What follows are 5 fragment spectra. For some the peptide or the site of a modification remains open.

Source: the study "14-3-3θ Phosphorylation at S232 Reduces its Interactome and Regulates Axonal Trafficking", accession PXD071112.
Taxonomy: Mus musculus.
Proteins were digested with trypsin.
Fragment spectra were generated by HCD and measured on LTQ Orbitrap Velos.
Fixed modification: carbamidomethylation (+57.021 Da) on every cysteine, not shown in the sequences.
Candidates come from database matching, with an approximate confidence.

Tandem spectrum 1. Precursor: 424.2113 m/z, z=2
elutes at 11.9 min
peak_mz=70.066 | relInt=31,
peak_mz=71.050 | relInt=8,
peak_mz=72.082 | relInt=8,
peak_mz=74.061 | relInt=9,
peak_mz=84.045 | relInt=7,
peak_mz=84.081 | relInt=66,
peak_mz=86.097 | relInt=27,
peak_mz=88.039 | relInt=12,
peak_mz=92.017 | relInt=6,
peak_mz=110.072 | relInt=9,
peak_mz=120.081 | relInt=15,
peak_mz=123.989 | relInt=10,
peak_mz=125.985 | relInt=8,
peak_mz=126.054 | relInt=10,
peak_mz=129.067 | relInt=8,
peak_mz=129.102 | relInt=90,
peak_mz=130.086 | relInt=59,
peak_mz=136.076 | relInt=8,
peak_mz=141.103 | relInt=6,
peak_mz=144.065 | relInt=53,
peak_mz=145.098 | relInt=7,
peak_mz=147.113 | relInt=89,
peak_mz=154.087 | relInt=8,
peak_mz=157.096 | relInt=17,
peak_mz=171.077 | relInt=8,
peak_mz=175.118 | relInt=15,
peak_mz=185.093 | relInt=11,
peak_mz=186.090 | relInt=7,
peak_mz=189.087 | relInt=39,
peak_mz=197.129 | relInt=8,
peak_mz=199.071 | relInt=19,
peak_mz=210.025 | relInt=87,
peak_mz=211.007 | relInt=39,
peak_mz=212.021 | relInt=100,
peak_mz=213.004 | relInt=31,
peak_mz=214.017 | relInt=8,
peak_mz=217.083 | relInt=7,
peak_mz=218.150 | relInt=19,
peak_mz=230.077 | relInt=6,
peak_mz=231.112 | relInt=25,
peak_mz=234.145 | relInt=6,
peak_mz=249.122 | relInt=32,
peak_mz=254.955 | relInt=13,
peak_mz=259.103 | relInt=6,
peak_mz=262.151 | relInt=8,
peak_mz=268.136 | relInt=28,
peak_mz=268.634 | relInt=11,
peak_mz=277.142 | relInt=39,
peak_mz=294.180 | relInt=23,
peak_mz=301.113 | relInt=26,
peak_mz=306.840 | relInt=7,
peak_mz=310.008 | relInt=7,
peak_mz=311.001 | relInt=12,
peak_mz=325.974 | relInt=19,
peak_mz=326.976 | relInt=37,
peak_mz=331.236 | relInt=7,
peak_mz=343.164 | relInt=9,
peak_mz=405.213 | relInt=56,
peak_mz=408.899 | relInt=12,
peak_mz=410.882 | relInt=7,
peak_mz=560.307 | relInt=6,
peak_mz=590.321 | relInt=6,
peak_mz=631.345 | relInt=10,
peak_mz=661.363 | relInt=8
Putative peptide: DTANDLAK
Confidence in the match: 95%
Other possibilities: none
Theoretical neutral mass: 846.4083 Da
Explained intensity: 33%
Peaks accounted for:
peak_mz=70.066 | relInt=31 | assignment=?,
peak_mz=71.050 | relInt=8 | assignment=?,
peak_mz=72.082 | relInt=8 | assignment=?,
peak_mz=74.061 | relInt=9 | assignment=immonium T,
peak_mz=84.045 | relInt=7 | assignment=?,
peak_mz=84.081 | relInt=66 | assignment=immonium K-NH3,
peak_mz=86.097 | relInt=27 | assignment=immonium L/I,
peak_mz=88.039 | relInt=12 | assignment=a1+,
peak_mz=92.017 | relInt=6 | assignment=?,
peak_mz=110.072 | relInt=9 | assignment=?,
peak_mz=120.081 | relInt=15 | assignment=?,
peak_mz=123.989 | relInt=10 | assignment=?,
peak_mz=125.985 | relInt=8 | assignment=?,
peak_mz=126.054 | relInt=10 | assignment=?,
peak_mz=129.067 | relInt=8 | assignment=?,
peak_mz=129.102 | relInt=90 | assignment=y1-H2O+,
peak_mz=130.086 | relInt=59 | assignment=y1-NH3+,
peak_mz=136.076 | relInt=8 | assignment=?,
peak_mz=141.103 | relInt=6 | assignment=?,
peak_mz=144.065 | relInt=53 | assignment=?,
peak_mz=145.098 | relInt=7 | assignment=?,
peak_mz=147.113 | relInt=89 | assignment=y1+,
peak_mz=154.087 | relInt=8 | assignment=?,
peak_mz=157.096 | relInt=17 | assignment=?,
peak_mz=171.077 | relInt=8 | assignment=?,
peak_mz=175.118 | relInt=15 | assignment=?,
peak_mz=185.093 | relInt=11 | assignment=?,
peak_mz=186.090 | relInt=7 | assignment=?,
peak_mz=189.087 | relInt=39 | assignment=a2+,
peak_mz=197.129 | relInt=8 | assignment=?,
peak_mz=199.071 | relInt=19 | assignment=b2-H2O+,
peak_mz=210.025 | relInt=87 | assignment=?,
peak_mz=211.007 | relInt=39 | assignment=?,
peak_mz=212.021 | relInt=100 | assignment=?,
peak_mz=213.004 | relInt=31 | assignment=?,
peak_mz=214.017 | relInt=8 | assignment=?,
peak_mz=217.083 | relInt=7 | assignment=b2+,
peak_mz=218.150 | relInt=19 | assignment=y2+,
peak_mz=230.077 | relInt=6 | assignment=?,
peak_mz=231.112 | relInt=25 | assignment=?,
peak_mz=234.145 | relInt=6 | assignment=?,
peak_mz=249.122 | relInt=32 | assignment=?,
peak_mz=254.955 | relInt=13 | assignment=?,
peak_mz=259.103 | relInt=6 | assignment=?,
peak_mz=262.151 | relInt=8 | assignment=?,
peak_mz=268.136 | relInt=28 | assignment=?,
peak_mz=268.634 | relInt=11 | assignment=?,
peak_mz=277.142 | relInt=39 | assignment=?,
peak_mz=294.180 | relInt=23 | assignment=?,
peak_mz=301.113 | relInt=26 | assignment=?,
peak_mz=306.840 | relInt=7 | assignment=?,
peak_mz=310.008 | relInt=7 | assignment=?,
peak_mz=311.001 | relInt=12 | assignment=?,
peak_mz=325.974 | relInt=19 | assignment=?,
peak_mz=326.976 | relInt=37 | assignment=?,
peak_mz=331.236 | relInt=7 | assignment=y3+,
peak_mz=343.164 | relInt=9 | assignment=internal-NDL,
peak_mz=405.213 | relInt=56 | assignment=?,
peak_mz=408.899 | relInt=12 | assignment=?,
peak_mz=410.882 | relInt=7 | assignment=?,
peak_mz=560.307 | relInt=6 | assignment=y5+,
peak_mz=590.321 | relInt=6 | assignment=?,
peak_mz=631.345 | relInt=10 | assignment=y6+,
peak_mz=661.363 | relInt=8 | assignment=?

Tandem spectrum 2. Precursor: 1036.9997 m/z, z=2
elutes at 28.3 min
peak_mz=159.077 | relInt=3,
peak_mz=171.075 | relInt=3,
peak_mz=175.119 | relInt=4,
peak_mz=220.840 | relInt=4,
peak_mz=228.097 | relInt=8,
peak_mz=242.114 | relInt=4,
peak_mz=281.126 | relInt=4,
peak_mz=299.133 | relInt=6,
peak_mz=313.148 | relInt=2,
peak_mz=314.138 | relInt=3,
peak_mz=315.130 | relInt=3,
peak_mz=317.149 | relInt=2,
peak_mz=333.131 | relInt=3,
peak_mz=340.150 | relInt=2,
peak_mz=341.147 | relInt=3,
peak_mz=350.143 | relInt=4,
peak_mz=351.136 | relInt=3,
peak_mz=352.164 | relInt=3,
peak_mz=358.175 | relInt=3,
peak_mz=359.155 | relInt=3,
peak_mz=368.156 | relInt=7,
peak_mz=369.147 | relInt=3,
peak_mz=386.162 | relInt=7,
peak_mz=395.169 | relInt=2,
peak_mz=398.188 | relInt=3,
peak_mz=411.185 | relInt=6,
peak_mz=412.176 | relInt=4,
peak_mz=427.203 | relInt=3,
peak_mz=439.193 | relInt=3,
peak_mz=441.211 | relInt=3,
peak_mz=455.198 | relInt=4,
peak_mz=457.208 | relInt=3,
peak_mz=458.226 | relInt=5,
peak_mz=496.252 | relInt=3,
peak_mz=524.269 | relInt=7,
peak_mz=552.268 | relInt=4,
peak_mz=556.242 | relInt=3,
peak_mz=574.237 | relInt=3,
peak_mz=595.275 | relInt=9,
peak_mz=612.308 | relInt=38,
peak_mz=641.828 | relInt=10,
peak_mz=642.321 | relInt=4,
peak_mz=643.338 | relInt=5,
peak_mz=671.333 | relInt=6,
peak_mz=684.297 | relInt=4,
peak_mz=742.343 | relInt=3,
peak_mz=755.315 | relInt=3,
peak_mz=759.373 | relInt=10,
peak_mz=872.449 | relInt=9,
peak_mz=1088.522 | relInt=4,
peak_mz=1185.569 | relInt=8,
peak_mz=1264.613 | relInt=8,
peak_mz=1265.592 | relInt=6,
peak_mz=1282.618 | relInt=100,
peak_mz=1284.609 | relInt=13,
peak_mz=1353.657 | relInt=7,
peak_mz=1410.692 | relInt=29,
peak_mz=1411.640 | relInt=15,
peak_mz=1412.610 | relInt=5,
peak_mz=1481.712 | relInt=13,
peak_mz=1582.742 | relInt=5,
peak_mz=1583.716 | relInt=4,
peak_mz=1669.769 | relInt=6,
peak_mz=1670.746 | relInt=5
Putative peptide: STGSASTAGAPPSELFPGPGER
Confidence in the match: 90%
Other possibilities: none
Theoretical neutral mass: 2071.9811 Da
Explained intensity: 65%
Peaks accounted for:
peak_mz=159.077 | relInt=3 | assignment=?,
peak_mz=171.075 | relInt=3 | assignment=b2-H2O+,
peak_mz=175.119 | relInt=4 | assignment=y1+,
peak_mz=220.840 | relInt=4 | assignment=?,
peak_mz=228.097 | relInt=8 | assignment=b3-H2O+,
peak_mz=242.114 | relInt=4 | assignment=?,
peak_mz=281.126 | relInt=4 | assignment=?,
peak_mz=299.133 | relInt=6 | assignment=?,
peak_mz=313.148 | relInt=2 | assignment=?,
peak_mz=314.138 | relInt=3 | assignment=?,
peak_mz=315.130 | relInt=3 | assignment=b4-H2O+,
peak_mz=317.149 | relInt=2 | assignment=?,
peak_mz=333.131 | relInt=3 | assignment=b4+,
peak_mz=340.150 | relInt=2 | assignment=?,
peak_mz=341.147 | relInt=3 | assignment=?,
peak_mz=350.143 | relInt=4 | assignment=?,
peak_mz=351.136 | relInt=3 | assignment=?,
peak_mz=352.164 | relInt=3 | assignment=?,
peak_mz=358.175 | relInt=3 | assignment=?,
peak_mz=359.155 | relInt=3 | assignment=?,
peak_mz=368.156 | relInt=7 | assignment=?,
peak_mz=369.147 | relInt=3 | assignment=?,
peak_mz=386.162 | relInt=7 | assignment=b5-H2O+,
peak_mz=395.169 | relInt=2 | assignment=?,
peak_mz=398.188 | relInt=3 | assignment=?,
peak_mz=411.185 | relInt=6 | assignment=?,
peak_mz=412.176 | relInt=4 | assignment=?,
peak_mz=427.203 | relInt=3 | assignment=?,
peak_mz=439.193 | relInt=3 | assignment=?,
peak_mz=441.211 | relInt=3 | assignment=y4-NH3+,
peak_mz=455.198 | relInt=4 | assignment=?,
peak_mz=457.208 | relInt=3 | assignment=?,
peak_mz=458.226 | relInt=5 | assignment=y4+,
peak_mz=496.252 | relInt=3 | assignment=?,
peak_mz=524.269 | relInt=7 | assignment=?,
peak_mz=552.268 | relInt=4 | assignment=?,
peak_mz=556.242 | relInt=3 | assignment=?,
peak_mz=574.237 | relInt=3 | assignment=b7-H2O+,
peak_mz=595.275 | relInt=9 | assignment=y6-NH3+,
peak_mz=612.308 | relInt=38 | assignment=y6+,
peak_mz=641.828 | relInt=10 | assignment=y12++,
peak_mz=642.321 | relInt=4 | assignment=?,
peak_mz=643.338 | relInt=5 | assignment=?,
peak_mz=671.333 | relInt=6 | assignment=internal-PPSELF,
peak_mz=684.297 | relInt=4 | assignment=?,
peak_mz=742.343 | relInt=3 | assignment=y7-NH3+,
peak_mz=755.315 | relInt=3 | assignment=?,
peak_mz=759.373 | relInt=10 | assignment=y7+,
peak_mz=872.449 | relInt=9 | assignment=y8+,
peak_mz=1088.522 | relInt=4 | assignment=y10+,
peak_mz=1185.569 | relInt=8 | assignment=y11+,
peak_mz=1264.613 | relInt=8 | assignment=y12-H2O+,
peak_mz=1265.592 | relInt=6 | assignment=y12-NH3+,
peak_mz=1282.618 | relInt=100 | assignment=y12+,
peak_mz=1284.609 | relInt=13 | assignment=?,
peak_mz=1353.657 | relInt=7 | assignment=y13+,
peak_mz=1410.692 | relInt=29 | assignment=y14+,
peak_mz=1411.640 | relInt=15 | assignment=?,
peak_mz=1412.610 | relInt=5 | assignment=?,
peak_mz=1481.712 | relInt=13 | assignment=y15+,
peak_mz=1582.742 | relInt=5 | assignment=y16+,
peak_mz=1583.716 | relInt=4 | assignment=?,
peak_mz=1669.769 | relInt=6 | assignment=y17+,
peak_mz=1670.746 | relInt=5 | assignment=?

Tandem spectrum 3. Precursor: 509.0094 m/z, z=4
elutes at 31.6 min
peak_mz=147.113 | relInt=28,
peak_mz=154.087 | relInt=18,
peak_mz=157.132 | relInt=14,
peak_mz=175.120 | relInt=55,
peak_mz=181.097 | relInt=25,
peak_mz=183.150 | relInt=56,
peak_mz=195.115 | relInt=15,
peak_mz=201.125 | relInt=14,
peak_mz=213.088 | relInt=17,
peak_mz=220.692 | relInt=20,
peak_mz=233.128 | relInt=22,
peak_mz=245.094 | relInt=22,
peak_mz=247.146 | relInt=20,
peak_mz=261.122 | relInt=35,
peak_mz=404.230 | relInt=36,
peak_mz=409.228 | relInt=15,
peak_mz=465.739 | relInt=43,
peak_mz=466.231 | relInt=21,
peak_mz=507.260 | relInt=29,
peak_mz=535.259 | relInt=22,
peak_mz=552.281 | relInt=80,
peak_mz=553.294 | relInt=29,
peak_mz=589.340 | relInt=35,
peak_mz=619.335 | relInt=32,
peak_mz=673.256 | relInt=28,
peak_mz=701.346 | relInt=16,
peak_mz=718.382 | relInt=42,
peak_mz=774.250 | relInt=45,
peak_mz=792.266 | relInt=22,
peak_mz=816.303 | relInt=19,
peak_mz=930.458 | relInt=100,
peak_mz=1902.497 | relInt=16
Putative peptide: KYPYPM(+15.99)PPLPDEGKTAGR
Confidence in the match: 90%
Other possibilities: none
Theoretical neutral mass: 2032.0088 Da
Explained intensity: 50%
Peaks accounted for:
peak_mz=147.113 | relInt=28 | assignment=?,
peak_mz=154.087 | relInt=18 | assignment=?,
peak_mz=157.132 | relInt=14 | assignment=?,
peak_mz=175.120 | relInt=55 | assignment=y1+,
peak_mz=181.097 | relInt=25 | assignment=?,
peak_mz=183.150 | relInt=56 | assignment=?,
peak_mz=195.115 | relInt=15 | assignment=b3++,
peak_mz=201.125 | relInt=14 | assignment=?,
peak_mz=213.088 | relInt=17 | assignment=internal-PD,
peak_mz=220.692 | relInt=20 | assignment=?,
peak_mz=233.128 | relInt=22 | assignment=?,
peak_mz=245.094 | relInt=22 | assignment=?,
peak_mz=247.146 | relInt=20 | assignment=?,
peak_mz=261.122 | relInt=35 | assignment=?,
peak_mz=404.230 | relInt=36 | assignment=y4+,
peak_mz=409.228 | relInt=15 | assignment=?,
peak_mz=465.739 | relInt=43 | assignment=y9++,
peak_mz=466.231 | relInt=21 | assignment=?,
peak_mz=507.260 | relInt=29 | assignment=?,
peak_mz=535.259 | relInt=22 | assignment=b4-NH3+,
peak_mz=552.281 | relInt=80 | assignment=b4+,
peak_mz=553.294 | relInt=29 | assignment=?,
peak_mz=589.340 | relInt=35 | assignment=y6+,
peak_mz=619.335 | relInt=32 | assignment=y12++,
peak_mz=673.256 | relInt=28 | assignment=?,
peak_mz=701.346 | relInt=16 | assignment=y7-NH3+,
peak_mz=718.382 | relInt=42 | assignment=y7+,
peak_mz=774.250 | relInt=45 | assignment=?,
peak_mz=792.266 | relInt=22 | assignment=?,
peak_mz=816.303 | relInt=19 | assignment=?,
peak_mz=930.458 | relInt=100 | assignment=y9+,
peak_mz=1902.497 | relInt=16 | assignment=?

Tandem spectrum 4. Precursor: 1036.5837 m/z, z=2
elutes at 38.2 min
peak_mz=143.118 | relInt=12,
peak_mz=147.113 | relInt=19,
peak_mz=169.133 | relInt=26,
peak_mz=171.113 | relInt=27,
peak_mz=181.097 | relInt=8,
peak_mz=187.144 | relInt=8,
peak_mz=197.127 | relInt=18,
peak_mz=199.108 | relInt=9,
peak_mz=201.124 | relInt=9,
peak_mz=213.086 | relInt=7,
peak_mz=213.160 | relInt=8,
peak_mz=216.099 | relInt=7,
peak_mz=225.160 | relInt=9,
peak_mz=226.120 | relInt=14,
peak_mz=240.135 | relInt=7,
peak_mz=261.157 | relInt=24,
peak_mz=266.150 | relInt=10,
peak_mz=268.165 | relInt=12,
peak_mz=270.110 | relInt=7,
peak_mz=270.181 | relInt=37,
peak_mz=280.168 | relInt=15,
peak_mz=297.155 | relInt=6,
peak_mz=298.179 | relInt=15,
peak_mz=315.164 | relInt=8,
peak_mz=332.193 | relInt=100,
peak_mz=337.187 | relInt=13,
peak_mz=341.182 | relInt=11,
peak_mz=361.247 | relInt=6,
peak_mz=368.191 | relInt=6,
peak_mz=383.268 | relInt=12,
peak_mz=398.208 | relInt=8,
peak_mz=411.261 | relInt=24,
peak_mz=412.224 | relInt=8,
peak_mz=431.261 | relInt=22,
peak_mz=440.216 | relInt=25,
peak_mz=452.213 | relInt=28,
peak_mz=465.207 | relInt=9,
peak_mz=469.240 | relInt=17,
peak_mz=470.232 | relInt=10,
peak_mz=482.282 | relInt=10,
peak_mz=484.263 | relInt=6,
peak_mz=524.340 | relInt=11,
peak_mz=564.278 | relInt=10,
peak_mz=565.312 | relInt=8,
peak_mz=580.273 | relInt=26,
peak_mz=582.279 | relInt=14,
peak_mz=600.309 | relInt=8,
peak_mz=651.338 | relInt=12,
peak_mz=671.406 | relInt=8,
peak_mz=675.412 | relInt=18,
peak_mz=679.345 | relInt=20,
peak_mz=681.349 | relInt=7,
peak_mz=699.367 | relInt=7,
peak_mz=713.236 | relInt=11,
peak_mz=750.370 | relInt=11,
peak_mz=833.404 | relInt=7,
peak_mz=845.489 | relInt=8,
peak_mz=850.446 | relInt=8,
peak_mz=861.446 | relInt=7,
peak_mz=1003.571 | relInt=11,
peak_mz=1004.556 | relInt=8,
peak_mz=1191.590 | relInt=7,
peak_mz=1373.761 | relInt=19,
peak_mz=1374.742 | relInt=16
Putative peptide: no confident match

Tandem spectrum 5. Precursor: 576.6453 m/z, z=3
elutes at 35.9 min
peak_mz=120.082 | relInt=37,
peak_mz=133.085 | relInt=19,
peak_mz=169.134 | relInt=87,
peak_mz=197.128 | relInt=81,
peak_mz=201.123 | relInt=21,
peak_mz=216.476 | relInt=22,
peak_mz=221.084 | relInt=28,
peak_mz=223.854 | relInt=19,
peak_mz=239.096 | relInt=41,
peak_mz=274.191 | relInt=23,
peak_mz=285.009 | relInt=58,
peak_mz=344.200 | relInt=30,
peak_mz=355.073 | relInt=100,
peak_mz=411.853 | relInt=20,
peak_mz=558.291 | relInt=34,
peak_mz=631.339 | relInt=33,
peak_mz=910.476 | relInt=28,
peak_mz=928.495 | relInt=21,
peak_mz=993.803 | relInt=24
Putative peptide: unassigned